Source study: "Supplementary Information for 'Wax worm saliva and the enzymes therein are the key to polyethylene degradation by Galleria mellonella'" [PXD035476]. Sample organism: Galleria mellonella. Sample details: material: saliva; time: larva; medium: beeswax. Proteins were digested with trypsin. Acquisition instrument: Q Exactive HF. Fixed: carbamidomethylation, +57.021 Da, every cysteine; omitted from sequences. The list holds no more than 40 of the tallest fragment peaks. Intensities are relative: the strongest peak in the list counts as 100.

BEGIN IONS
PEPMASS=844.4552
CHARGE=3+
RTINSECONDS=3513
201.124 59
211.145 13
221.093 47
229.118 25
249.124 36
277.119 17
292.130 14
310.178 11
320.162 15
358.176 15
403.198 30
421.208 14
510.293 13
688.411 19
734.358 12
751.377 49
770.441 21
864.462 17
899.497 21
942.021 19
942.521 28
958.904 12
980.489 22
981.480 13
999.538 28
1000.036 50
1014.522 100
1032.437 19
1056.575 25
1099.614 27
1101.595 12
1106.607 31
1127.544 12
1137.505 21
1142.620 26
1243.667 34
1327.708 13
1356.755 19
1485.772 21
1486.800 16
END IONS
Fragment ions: 688.41 y6, 1014.52 y9 +PND, 1142.62 y10 +K, 1243.67 y11 +T, 1356.76 y12 +L, 1485.77 y13 +E, 942.02 y17++, 999.54 y18++ +D, 1106.61 y20++ +TI, 221.09 b2 +GY, 320.16 b3 +V, 421.21 b4 +T, 403.20 b4-H2O, 201.12 internal VT, 229.12 internal ID, 942.52 y17++ isotope, 1000.04 y18++ isotope
ID: GYVTIDGVQLELTKPNDIETLGR (very high, 99%)
Modified residues: none
Matched intensity: 57%
Cleavages seen: 11 of 22
Protein match: Basic juvenile hormone-suppressible protein 2-like (LOC113516016, A0A6J1WMG8)
Protein's organism: Galleria mellonella
Order not fixed by the main ion series: G1-Y2, G7-L10, P15-D17, I18-R23